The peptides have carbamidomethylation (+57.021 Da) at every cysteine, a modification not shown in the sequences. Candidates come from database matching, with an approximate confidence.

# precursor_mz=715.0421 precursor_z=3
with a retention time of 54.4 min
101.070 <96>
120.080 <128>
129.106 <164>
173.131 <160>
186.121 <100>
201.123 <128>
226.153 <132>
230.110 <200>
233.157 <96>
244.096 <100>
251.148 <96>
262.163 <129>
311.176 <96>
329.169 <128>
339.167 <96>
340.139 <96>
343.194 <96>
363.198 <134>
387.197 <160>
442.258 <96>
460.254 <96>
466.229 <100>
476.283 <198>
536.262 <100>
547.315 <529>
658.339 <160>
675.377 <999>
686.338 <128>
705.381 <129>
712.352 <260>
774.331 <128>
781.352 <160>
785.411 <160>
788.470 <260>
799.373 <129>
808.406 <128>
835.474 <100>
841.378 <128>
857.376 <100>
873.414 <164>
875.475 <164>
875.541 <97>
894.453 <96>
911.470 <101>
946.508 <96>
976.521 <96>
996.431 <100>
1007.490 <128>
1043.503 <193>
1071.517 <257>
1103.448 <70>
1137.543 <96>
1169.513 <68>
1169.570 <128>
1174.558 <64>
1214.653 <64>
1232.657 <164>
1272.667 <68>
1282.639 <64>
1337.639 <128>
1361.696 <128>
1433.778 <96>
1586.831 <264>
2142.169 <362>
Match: VTQLDPKEEEVSLQAITSR
How sure: 99%
Could also be: none
Measured neutral mass: 2142.104 Da | Stretches of unproven order: V1-T2, Q3-L4, P6-K7, V11-S12, T17-R19
Annotated peaks: 363.198 y_3, 476.283 y_4, 547.315 y_5, 675.377 y_6, 788.470 y_7, 1232.657 y_11, 1361.696 y_12, 1586.831 y_14, 201.123 b_2, 442.258 b_4, 911.470 b_8, 1169.570 b_10, 658.339 y_6-NH3, 1214.653 y_11-H2O, 785.411 y_14-NH3 2+, 311.176 b_3-H2O, 894.453 b_8-NH3, 1337.639 b_12-H2O, 173.131 a_2, 226.153 int. PK, 343.194 int. TQL, 712.352 int. PKEEEV, 101.070 imm(Q)

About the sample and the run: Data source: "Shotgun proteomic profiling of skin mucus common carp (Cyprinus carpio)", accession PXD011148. The biological material was derived from Cyprinus carpio. Mucus solubilized in urea/thiourea/CHAPS lysis buffer, sonicated; 1D SDS-PAGE, silver staining, in-gel trypsin digestion; nano-LC on a 25 cm PepMap C18 column, TripleTOF 5600+ with IDA library runs and SWATH quantification. The digesting enzyme was trypsin. Measured on TripleTOF 5600.